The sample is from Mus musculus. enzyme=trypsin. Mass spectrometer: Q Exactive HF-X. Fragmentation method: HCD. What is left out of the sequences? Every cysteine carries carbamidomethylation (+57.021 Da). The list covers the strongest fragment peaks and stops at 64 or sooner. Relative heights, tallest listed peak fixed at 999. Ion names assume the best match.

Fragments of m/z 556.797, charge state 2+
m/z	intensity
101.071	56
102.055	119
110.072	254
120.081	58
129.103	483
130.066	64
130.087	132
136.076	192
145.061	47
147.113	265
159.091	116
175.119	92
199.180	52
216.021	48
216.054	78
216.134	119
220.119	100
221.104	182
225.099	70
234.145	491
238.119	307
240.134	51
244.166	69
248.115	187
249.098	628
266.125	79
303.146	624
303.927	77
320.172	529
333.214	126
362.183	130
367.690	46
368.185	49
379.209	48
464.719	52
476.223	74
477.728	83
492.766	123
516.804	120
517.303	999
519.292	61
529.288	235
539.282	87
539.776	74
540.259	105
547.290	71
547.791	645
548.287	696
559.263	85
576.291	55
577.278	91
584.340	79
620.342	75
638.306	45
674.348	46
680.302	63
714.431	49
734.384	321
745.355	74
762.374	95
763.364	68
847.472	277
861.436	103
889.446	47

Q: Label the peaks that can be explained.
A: 147.113 (y(1)), 234.145 (y(2)), 333.214 (y(3)), 519.292 (y(4)), 620.342 (y(5)), 734.384 (y(6)), 847.472 (y(7)), 492.766 (y(8)^2+), 266.125 (b(2)), 379.209 (b(3)), 129.103 (y(1)-H2O), 130.087 (y(1)-NH3), 216.134 (y(2)-H2O), 248.115 (b(2)-H2O), 249.098 (b(2)-NH3), 362.183 (b(3)-NH3), 476.223 (b(4)-NH3), 576.291 (b(5)-H2O), 577.278 (b(5)-NH3), 762.374 (b(6)-H2O), 861.436 (b(7)-H2O), 101.071 (a(1)), 547.791 (parent-H2O^2+), 548.287 (parent-NH3^2+), 110.072 (H immonium), 159.091 (W immonium)

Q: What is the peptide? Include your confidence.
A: QHINTWVSK, 99%

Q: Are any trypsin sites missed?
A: No missed cleavages.